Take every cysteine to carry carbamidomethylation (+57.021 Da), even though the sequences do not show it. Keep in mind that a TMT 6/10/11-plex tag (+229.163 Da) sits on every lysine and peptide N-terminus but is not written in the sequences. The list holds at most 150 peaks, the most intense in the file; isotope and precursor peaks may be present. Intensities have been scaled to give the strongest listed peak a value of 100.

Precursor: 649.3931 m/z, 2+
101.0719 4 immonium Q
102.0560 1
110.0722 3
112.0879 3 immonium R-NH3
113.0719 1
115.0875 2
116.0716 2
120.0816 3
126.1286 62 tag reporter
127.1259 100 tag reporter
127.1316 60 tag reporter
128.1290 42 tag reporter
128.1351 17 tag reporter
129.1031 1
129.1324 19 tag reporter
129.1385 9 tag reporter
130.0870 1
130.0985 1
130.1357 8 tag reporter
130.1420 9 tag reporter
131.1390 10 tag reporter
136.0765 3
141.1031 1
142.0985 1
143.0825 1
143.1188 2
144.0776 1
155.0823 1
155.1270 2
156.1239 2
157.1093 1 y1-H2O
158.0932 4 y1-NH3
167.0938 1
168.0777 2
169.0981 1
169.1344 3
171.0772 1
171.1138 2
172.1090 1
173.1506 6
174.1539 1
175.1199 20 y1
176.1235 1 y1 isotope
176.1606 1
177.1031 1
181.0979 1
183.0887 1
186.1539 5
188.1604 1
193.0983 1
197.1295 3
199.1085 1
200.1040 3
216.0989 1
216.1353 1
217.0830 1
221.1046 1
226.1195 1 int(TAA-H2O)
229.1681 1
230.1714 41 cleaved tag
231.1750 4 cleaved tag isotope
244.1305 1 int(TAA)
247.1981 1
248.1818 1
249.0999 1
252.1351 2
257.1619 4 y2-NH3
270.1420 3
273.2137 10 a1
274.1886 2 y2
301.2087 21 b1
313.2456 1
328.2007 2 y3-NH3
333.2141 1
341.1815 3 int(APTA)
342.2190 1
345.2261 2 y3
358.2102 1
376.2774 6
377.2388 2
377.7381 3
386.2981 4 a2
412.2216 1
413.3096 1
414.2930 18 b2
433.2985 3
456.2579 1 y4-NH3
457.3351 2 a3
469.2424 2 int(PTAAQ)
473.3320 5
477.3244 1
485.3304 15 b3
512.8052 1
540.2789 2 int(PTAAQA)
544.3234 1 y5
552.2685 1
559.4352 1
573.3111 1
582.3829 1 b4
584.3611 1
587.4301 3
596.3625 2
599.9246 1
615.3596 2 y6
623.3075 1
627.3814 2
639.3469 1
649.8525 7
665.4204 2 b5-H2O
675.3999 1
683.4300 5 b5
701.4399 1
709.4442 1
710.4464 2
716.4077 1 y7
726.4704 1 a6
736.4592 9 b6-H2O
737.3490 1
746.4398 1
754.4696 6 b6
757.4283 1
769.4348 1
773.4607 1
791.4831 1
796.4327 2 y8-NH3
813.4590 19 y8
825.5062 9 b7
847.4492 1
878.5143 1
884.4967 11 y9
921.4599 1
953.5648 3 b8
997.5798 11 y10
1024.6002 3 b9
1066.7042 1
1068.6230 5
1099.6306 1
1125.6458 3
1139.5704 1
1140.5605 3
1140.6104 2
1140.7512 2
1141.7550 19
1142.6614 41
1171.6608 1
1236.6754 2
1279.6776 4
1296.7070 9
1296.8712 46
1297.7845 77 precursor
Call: ALAPTAAQAVR (0.99)
Error: -0.0 ppm
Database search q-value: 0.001
Protein: Molybdopterin molybdenumtransferase (moeA2, Q0K8K5)
Residues: 102-112
Measured neutral mass: 1296.772 Da
Stretches of unproven order: none

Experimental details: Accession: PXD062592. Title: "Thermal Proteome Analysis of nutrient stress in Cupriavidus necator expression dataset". Taxon: Cupriavidus necator H16. Conditions of this sample: strain: H16; material: cells. Enzyme: trypsin. The experiment used Q Exactive as its mass spectrometer. Fragments with a clear isotope pattern were recalculated as singly charged ions.